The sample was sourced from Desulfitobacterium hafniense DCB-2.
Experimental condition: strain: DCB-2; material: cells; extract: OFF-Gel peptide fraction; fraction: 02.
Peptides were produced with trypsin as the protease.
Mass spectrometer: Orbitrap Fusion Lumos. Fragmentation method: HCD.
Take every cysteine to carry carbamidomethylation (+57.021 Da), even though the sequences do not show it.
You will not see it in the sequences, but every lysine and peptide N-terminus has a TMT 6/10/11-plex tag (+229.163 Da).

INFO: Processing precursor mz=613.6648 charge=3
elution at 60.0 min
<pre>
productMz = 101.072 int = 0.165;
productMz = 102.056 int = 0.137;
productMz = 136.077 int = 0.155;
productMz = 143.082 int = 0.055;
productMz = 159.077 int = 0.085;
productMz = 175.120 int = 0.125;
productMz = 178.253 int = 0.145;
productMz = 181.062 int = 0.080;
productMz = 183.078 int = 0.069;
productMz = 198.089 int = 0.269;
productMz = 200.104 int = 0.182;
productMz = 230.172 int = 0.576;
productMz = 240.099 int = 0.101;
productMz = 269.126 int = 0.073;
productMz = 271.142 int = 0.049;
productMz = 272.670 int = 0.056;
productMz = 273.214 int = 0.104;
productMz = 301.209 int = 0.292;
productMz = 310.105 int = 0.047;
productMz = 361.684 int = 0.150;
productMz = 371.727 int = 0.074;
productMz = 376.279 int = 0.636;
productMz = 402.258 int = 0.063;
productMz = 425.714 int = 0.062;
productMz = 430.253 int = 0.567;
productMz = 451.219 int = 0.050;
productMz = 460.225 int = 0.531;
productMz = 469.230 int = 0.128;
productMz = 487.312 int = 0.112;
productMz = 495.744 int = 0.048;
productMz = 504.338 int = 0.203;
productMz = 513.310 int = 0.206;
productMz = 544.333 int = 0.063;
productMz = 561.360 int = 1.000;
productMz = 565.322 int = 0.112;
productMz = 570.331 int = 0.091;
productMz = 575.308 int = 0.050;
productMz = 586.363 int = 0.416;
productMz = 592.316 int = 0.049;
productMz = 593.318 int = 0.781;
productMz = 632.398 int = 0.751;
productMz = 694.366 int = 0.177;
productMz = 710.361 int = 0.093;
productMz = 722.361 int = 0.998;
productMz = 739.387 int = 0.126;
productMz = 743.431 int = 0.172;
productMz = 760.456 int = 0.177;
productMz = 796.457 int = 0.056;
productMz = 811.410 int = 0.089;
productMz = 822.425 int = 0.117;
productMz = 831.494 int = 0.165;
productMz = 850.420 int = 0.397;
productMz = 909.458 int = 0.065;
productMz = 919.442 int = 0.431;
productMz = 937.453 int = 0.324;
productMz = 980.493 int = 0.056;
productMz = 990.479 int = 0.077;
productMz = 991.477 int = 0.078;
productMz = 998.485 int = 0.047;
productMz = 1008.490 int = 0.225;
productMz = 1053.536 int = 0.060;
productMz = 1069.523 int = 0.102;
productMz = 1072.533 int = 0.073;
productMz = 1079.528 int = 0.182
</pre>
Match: AEYEQSAAQAGQK
Estimated confidence: 0.99
Modified residues: only the fixed ones
Formula: C73[13C]8H129N19[15N]2O27
Calculated mass: 1837.9576 Da
Matched intensity: 75%
Bond coverage: 12 of 12
From protein: Phosphodiester glycosidase domain-containing protein (Dhaf_4308, B8FUP3)
Position in protein: 8-20
Protein's organism: Desulfitobacterium hafniense
Precursor neutral mass: 1837.973 Da
Matched peaks:
376.279  y(1)+
504.338  y(2)+
561.360  y(3)+
632.398  y(4)+
760.456  y(5)+
831.494  y(6)+
301.209  b(1)+
430.253  b(2)+
593.318  b(3)+
722.361  b(4)+
850.420  b(5)+
937.453  b(6)+
1008.490  b(7)+
1079.528  b(8)+
487.312  y(2)-NH3+
544.333  y(3)-NH3+
272.670  y(3)-NH3++
743.431  y(5)-NH3+
575.308  b(3)-H2O+
919.442  b(6)-H2O+
990.479  b(7)-H2O+
273.214  a(1)+
402.258  a(2)+
565.322  a(3)+
694.366  a(4)+
822.425  a(5)+
909.458  a(6)+
980.493  a(7)+
143.082  int AA
159.077  int SA
200.104  int AQ
271.142  int AAQ
101.072  imm Q
102.056  imm E
136.077  imm Y
230.172  intact tag
991.477  b(7)-H2O+ 13C